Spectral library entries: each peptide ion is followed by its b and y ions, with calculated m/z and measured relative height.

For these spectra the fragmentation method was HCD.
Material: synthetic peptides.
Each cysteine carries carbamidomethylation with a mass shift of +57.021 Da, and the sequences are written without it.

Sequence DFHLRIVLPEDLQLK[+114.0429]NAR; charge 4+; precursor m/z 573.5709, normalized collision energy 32
175.119=16 y1,
246.156=9 y2,
263.103=4 b2,
301.672=5 y4++,
335.177=13 b5++,
358.214=15 y5++,
360.199=49 y3,
391.719=26 b6++,
400.162=12 b3,
433.233=5 y10+++,
441.253=27 b7++,
478.785=6 y7++,
497.795=44 b8++,
513.246=3 b4,
546.322=5 b9++,
602.337=80 y4,
610.843=17 b10++,
649.347=24 y10++,
668.356=100 b11++,
669.347=26 b5,
677.060=4 y16+++,
706.388=6 b17+++,
715.421=86 y5,
724.898=9 b12++,
782.431=11 b6,
788.928=4 b13++,
843.480=28 y6,
881.499=34 b7,
994.583=73 b8,
1071.591=7 y8,
1335.706=16 b11,
1448.790=3 b12

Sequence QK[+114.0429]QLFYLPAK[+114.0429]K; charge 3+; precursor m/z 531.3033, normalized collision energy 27
279.174=26 y4++,
335.716=5 y5++,
371.204=2 b2,
380.211=4 b5++,
389.251=4 y2,
460.288=5 y3,
461.743=8 b6++,
499.262=1 b3,
518.285=2 b7++,
557.341=100 y4,
612.346=3 b4,
670.425=10 y5,
759.415=10 b5,
833.488=9 y6,
922.478=21 b6,
1035.562=3 b7

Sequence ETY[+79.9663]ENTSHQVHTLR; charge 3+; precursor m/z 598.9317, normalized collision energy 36
175.119=54 y1,
263.658=7 y4++,
288.203=12 y2,
389.251=42 y3,
445.751=47 y7++,
489.267=47 y8++,
526.310=100 y4,
539.791=30 y9++,
596.813=42 y10++,
625.378=90 y5,
661.334=24 y11++,
753.437=97 y6,
782.849=28 y12++,
890.495=38 y7,
977.528=13 y8

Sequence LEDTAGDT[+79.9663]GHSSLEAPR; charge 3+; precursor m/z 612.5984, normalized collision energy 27
175.119=5 y1,
243.134=48 b2,
272.172=8 y2,
343.209=12 y3,
358.161=13 b3,
459.209=4 b4,
472.251=5 y4,
567.751=4 y10++,
653.775=38 y12++,
672.367=8 y6,
689.293=40 y13++,
739.817=43 y14++,
759.400=14 y7,
797.331=100 y15++,
861.852=22 y16++

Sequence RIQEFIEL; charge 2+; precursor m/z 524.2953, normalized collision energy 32
132.102=52 y1,
261.145=9 y2,
264.150=4 b4++,
270.192=3 b2,
374.229=2 y3,
398.251=8 b3,
527.294=59 b4,
674.362=100 b5,
787.446=81 b6,
916.489=59 b7

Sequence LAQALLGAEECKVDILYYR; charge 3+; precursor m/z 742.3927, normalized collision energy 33
175.119=14 y1,
185.128=32 b2,
313.187=56 b3,
338.182=13 y2,
384.224=31 b4,
497.308=14 b5,
501.246=26 y3,
535.306=4 y8++,
610.392=2 b6,
614.330=28 y4,
615.321=22 y9++,
679.842=7 y10++,
727.414=38 y5,
744.364=11 y11++,
779.882=14 y12++,
808.393=100 y13++,
842.441=52 y6,
864.935=70 y14++,
921.477=40 y15++,
941.509=42 y7,
956.995=33 y16++,
1021.025=7 y17++,
1056.543=6 y18++,
1069.604=21 y8,
1229.635=24 y9,
1358.677=17 y10,
1487.720=11 y11,
1558.757=3 y12,
1615.778=15 y13,
1728.863=4 y14

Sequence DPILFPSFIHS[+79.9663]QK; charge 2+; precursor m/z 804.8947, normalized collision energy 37
147.113=28 y1,
213.087=47 b2,
275.171=9 y2,
326.171=100 b3,
439.255=44 b4,
1023.466=17 y8,
1170.534=12 y9

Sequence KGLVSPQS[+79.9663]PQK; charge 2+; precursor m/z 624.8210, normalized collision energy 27
147.113=26 y1,
186.124=12 b2,
275.171=4 y2,
299.208=21 b3,
372.224=80 y3,
398.276=89 b4,
485.308=51 b5,
532.263=2 y9++,
539.223=12 y4,
710.420=19 b7,
764.334=68 y6,
851.366=100 y7,
877.418=3 b8,
950.434=31 y8,
1063.518=15 y9,
1102.529=20 b10,
1120.540=58 y10

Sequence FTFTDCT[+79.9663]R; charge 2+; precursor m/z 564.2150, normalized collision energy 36
175.119=100 y1,
249.123=47 b2,
516.164=11 y3,
631.191=21 y4,
732.238=53 y5,
879.307=37 y6,
980.354=13 y7

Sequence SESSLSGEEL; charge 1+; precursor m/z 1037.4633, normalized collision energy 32
132.102=8 y1,
217.082=100 b2,
261.145=17 y2,
304.114=42 b3,
391.146=27 b4,
447.209=7 y4,
504.230=11 b5,
534.241=11 y5,
591.262=10 b6,
647.325=10 y6,
777.326=11 b8